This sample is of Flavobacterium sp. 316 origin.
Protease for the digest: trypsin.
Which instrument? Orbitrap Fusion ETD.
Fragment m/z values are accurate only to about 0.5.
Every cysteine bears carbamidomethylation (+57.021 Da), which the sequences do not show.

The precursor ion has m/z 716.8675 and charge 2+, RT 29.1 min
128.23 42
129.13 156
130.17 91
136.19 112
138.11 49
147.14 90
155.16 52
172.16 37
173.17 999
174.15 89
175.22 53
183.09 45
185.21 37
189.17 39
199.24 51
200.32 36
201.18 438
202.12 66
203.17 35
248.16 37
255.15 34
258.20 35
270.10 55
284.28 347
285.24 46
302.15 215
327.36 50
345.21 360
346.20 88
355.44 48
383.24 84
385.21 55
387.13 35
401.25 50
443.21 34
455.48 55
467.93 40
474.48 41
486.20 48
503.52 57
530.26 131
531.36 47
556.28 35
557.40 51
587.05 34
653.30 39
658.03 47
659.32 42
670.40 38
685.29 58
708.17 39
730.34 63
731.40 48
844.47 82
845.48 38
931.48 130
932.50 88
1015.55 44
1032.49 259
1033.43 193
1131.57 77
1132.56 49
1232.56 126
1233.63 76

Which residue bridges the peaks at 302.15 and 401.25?
The residue mass of valine (V) is 99.07, which matches the gap of 99.10.

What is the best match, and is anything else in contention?
TVTVTSNAEGQPTK (prob. 99%)

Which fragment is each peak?
y1-H2O at 129.13 | y1 at 147.14 | a2 at 173.17 | b2-H2O at 183.09 | b2 at 201.18 | y2 at 248.16 | b3-H2O at 284.28 | b3 at 302.15 | y3 at 345.21 | b4-H2O at 383.24 | b4 at 401.25 | y5 at 530.26 | y5 isotope at 531.36 | y6 at 659.32 | b7-H2O at 685.29 | y7 at 730.34 | y8 at 844.47 | y8 isotope at 845.48 | y9 at 931.48 | y9 isotope at 932.50 | y10-NH3 at 1015.55 | y10 at 1032.49 | y10 isotope at 1033.43 | y11 at 1131.57 | y11 isotope at 1132.56 | y12 at 1232.56 | y12 isotope at 1233.63